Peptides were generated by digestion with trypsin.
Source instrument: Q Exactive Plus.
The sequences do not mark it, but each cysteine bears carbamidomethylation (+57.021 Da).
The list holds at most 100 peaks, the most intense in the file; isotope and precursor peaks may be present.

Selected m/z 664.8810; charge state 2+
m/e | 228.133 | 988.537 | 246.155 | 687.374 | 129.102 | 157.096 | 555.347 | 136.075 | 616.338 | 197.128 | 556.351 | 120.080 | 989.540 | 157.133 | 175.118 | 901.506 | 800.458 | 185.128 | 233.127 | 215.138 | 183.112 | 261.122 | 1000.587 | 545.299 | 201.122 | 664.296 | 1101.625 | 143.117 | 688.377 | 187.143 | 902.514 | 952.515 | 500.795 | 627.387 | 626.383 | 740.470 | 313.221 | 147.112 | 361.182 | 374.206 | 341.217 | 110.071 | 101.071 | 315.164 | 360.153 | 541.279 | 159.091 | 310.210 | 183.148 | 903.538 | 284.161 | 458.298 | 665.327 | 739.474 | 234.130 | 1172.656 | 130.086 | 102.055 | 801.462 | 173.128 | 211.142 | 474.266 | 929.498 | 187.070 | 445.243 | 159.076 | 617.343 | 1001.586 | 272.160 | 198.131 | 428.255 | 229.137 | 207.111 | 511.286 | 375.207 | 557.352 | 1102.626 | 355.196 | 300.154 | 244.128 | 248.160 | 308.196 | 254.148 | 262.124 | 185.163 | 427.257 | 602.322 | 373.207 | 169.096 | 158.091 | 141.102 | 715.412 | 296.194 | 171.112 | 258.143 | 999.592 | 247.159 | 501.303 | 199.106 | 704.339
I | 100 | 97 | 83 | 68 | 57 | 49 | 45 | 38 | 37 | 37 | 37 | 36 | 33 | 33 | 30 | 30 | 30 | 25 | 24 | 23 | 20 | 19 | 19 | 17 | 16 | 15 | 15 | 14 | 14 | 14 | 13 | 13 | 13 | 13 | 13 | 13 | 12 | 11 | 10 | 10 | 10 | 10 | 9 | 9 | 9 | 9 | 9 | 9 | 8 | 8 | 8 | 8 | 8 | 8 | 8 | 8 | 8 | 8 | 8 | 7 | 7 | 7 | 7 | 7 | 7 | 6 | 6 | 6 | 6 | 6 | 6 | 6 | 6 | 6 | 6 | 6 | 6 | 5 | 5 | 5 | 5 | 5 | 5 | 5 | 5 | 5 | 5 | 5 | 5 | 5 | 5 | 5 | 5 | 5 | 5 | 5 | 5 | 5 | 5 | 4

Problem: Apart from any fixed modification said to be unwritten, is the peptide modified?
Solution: No, nothing to report.

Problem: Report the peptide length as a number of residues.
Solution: Number of residues: 14.

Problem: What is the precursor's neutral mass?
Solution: Taking the proton mass 1.00728 off the m/z and then multiplying by 2 gives 1327.747 Da.

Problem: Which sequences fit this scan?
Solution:
#1 GVAISTLAAALDAR, 99%

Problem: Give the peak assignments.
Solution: y1 = 175.118, y2 = 246.155, y3 = 361.182, y4 = 474.266, y5 = 545.299, y6 = 616.338, y7 = 687.374, y8 = 800.458, y9 = 901.506, y10 = 988.537, y11 = 1101.625, y12 = 1172.656, b2 = 157.096, b3 = 228.133, b4 = 341.217, y1-NH3 = 158.091, b6-H2O = 511.286, a2 = 129.102, a4 = 313.221, internal-VA-CO = 143.117, internal-AI-CO = 157.133, internal-DA-CO = 159.076, internal-VA = 171.112, internal-IS-CO = 173.128, internal-IS-H2O = 183.112, internal-AI = 185.128, internal-DA = 187.070, internal-TL-CO = 187.143, internal-TL-H2O = 197.128, internal-IS = 201.122, internal-TL = 215.138, internal-AIS-H2O = 254.148, internal-AIS = 272.160, internal-ALD = 300.154, internal-AIST = 373.207, internal-TL-H2O isotope = 198.131, b3 isotope = 229.137, y2 isotope = 247.159, y6 isotope = 617.343, y7 isotope = 688.377, y8 isotope = 801.462, y9 isotope = 902.514, y10 isotope = 989.540, y11 isotope = 1102.626

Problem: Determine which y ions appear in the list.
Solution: y1, y2, y3, y4, y5, y6, y7, y8, y9, y10, y11 and y12.